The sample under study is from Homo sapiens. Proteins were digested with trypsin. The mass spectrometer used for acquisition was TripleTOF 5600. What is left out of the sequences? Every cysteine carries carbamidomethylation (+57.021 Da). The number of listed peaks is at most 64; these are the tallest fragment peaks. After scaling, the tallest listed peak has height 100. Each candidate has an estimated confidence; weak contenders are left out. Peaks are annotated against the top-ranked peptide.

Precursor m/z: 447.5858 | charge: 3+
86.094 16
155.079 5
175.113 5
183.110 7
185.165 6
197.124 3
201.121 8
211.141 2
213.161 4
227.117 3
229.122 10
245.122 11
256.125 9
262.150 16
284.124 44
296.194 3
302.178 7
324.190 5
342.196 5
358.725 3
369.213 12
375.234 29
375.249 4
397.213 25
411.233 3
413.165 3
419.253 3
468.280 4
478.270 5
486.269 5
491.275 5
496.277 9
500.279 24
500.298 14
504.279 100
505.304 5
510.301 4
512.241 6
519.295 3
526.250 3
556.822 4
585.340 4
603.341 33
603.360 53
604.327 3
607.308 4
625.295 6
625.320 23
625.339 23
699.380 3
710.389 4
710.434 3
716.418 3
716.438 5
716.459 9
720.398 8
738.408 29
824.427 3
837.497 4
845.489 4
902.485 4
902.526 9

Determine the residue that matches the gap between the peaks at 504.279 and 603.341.
With a residue mass of 99.068, valine (V) matches the gap of 99.062.

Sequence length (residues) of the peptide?
Length: 12 residues.

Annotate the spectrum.
mz,ion
86.094,imm. L/I
185.165,internal VL-CO
201.121,a2
213.161,internal VL
229.122,b2
245.122,y2-NH3
262.150,y2
284.124,internal PGE
302.178,y5²⁺
324.190,b3-H2O
342.196,b3
358.725,y6²⁺
375.234,y3
397.213,internal LPGE
468.280,a5
478.270,b5-H2O
486.269,y4-H2O
491.275,y9-H2O²⁺
496.277,b5
500.279,y9²⁺
504.279,y4
556.822,y10²⁺
585.340,y5-H2O
603.341,y5
607.308,b6-H2O
625.320,b6
716.438,y6
720.398,b7-H2O
738.408,b7
845.489,y7
902.485,y8

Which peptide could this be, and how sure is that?
EVLPGEIVEISR
Confidence: almost certain
Alternative assignments: none close

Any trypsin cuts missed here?
No, none.

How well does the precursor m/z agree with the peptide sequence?
A theoretical m/z of 447.5855 puts the error at +0.6 ppm.

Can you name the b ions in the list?
b2, b3, b5, b6 and b7.